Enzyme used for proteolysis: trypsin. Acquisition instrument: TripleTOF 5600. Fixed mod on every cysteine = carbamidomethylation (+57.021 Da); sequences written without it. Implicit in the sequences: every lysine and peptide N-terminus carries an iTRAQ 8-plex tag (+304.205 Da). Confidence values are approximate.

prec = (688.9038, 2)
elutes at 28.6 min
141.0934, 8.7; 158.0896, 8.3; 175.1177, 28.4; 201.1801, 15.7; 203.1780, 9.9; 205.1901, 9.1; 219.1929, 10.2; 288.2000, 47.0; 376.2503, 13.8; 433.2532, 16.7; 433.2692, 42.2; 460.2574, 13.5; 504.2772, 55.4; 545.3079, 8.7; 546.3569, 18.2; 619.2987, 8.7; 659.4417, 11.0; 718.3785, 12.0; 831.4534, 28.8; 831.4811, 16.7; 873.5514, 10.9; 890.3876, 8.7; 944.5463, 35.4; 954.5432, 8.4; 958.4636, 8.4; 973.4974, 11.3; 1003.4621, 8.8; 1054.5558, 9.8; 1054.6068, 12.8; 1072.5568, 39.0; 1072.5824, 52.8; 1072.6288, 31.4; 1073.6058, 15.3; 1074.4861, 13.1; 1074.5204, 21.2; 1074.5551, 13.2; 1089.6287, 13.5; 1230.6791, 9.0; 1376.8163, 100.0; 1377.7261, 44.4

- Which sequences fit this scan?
  QIIVDSEIR
Certainty: secure
Close rivals: -

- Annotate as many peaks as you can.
  504.2772: y4
1072.5824: b7-17
288.2000: y2
433.2692: b1
944.5463: y8
831.4534: y7
175.1177: y1
546.3569: b2
1089.6287: b7
718.3785: y6
659.4417: b3
873.5514: b5
619.2987: y5
158.0896: y1-17

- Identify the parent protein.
  Dystrophin (DMD, A0ABI7Z5W7), residues 712 to 720.